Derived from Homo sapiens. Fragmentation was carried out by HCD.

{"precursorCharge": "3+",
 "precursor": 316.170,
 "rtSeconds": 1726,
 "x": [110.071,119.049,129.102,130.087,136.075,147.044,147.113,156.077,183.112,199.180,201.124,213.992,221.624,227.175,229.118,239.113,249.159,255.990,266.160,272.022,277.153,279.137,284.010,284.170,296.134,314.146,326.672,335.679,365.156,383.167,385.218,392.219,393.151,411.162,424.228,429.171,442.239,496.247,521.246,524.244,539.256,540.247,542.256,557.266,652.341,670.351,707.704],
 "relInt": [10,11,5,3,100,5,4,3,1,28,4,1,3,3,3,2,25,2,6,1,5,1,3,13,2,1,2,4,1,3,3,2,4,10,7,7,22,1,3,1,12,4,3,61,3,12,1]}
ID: YLIDGTHK
Posterior probability: 0.99
Modified residues: none | Formula: C43H67N11O13 | Calculated mass: 945.4920 Da | Neutral mass: 945.488 Da
Matched peaks: 110.071 = Imm-H, 129.102 = y1-H2O, 130.087 = y1-NH3, 136.075 = Imm-Y, 147.113 = y1, 199.180 = int(LI-CO), 201.124 = int(ID-CO), 221.624 = y4(2+), 227.175 = int(LI), 229.118 = int(ID), 239.113 = int(TH), 249.159 = a2, 266.160 = y2-H2O, 277.153 = b2, 279.137 = y5(2+), 284.170 = y2, 296.134 = int(GTH), 326.672 = y6-H2O(2+), 335.679 = y6(2+), 385.218 = y3, 392.219 = y7(2+), 411.162 = int(DGTH), 424.228 = y4-H2O, 442.239 = y4, 539.256 = y5-H2O, 540.247 = y5-NH3, 557.266 = y5, 652.341 = y6-H2O, 670.351 = y6